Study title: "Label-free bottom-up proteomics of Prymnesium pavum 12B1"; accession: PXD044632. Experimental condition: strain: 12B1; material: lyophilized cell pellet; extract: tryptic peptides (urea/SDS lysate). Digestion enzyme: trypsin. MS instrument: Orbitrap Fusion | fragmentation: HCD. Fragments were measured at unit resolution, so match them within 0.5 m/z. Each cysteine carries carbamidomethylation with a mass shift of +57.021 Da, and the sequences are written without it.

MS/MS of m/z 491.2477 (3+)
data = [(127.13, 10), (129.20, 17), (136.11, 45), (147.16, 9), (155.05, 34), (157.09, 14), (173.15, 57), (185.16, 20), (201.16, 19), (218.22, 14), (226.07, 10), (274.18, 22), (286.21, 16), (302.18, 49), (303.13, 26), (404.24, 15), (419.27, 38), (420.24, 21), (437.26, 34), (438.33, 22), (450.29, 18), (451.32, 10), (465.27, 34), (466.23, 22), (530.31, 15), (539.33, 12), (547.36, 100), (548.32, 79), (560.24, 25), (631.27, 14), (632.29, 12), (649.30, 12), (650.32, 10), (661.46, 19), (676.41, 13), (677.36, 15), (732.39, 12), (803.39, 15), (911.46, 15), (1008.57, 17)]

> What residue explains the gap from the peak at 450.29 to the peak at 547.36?
A difference of 97.07 is observed; it matches proline (P), residue mass 97.05.

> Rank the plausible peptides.
PGFYPSFEPFRK [0.99]

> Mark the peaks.
127.13 = a2, 129.20 = y1-H2O, 136.11 = Imm-Y, 147.16 = y1, 155.05 = b2, 274.18 = a3 or y4++, 286.21 = y2-NH3, 302.18 = b3, 437.26 = a4, 450.29 = y3, 465.27 = b4, 530.31 = y4-NH3, 547.36 = y4, 631.27 = b6-H2O, 649.30 = b6, 676.41 = y5

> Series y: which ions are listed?
y1, y3, y4 and y5.

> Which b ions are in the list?
b2, b3, b4 and b6.

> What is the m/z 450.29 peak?
m/z 450.29 corresponds to y3, i.e. the last 3 residues (FRK), charge 1+.

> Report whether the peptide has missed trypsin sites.
Cleavage did not occur after R11; the total is 1.